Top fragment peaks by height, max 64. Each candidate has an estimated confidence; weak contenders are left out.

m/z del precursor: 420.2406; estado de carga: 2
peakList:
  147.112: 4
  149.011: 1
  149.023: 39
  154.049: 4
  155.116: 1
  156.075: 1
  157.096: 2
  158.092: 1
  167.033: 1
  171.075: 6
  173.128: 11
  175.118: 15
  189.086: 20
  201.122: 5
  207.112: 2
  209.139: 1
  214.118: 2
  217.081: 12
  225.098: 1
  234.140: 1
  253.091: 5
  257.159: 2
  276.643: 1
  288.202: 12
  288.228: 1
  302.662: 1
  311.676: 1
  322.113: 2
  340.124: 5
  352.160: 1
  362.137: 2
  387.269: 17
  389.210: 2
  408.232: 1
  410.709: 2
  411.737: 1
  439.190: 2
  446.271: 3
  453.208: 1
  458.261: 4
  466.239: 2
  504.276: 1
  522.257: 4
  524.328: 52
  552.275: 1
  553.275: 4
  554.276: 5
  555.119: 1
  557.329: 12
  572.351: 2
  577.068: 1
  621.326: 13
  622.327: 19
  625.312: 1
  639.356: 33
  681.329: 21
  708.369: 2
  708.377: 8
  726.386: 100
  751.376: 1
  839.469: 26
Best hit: ISDHVLR
Confidence in the match: 0.99
PTMs: none | Formula: C36H62N12O11 | Precursor error: +0.6 ppm | Bonds covered: 6 of 6 | Taxon: Homo sapiens | Precursor neutral mass: 838.467 Da | Termini: one end was not made by the enzyme | Residues whose order the peaks leave open: none
What each peak is: 158.09 y1-NH3; 173.13 a2; 175.12 y1; 201.12 b2; 225.10 int DH-CO; 253.09 int DH; 276.64 b5²⁺; 288.20 y2; 322.11 int SDH-H2O; 340.12 int SDH; 352.16 int DHV; 387.27 y3; 439.19 int SDHV; 453.21 b4; 524.33 y4; 552.28 b5; 622.33 y5-NH3; 639.36 y5; 708.38 y6-H2O; 726.39 y6; 839.47 precursor

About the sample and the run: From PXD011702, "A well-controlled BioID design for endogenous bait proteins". The sample was obtained from Homo sapiens. The study develops a BioID proximity-labelling design for endogenous p53 in which a T2A-BirA* module is knocked into the TP53 locus and a base editor converts T2A cleavage into a p53-BirA* fusion, giving isogenic control and bait populations. Endogenous-design samples are compared with forced overexpression of p53-BirA* and parental controls by label-free quantification after doxorubicin treatment, in biological triplicate. Sample conditions: strain: HCT116; material: cells; treatment: doxorubicin and biotin; dose: doxorubicin 1 µM; biotin 50 µM; time: 24 h; medium: McCoy's 5A with dialyzed FBS; extract: streptavidin enrichment of biotinylated proteins. The sample was digested using trypsin. Instrument of acquisition: Q Exactive. These are deconvoluted peaks, so an ion of higher charge, the precursor included, can appear at its 1+ m/z.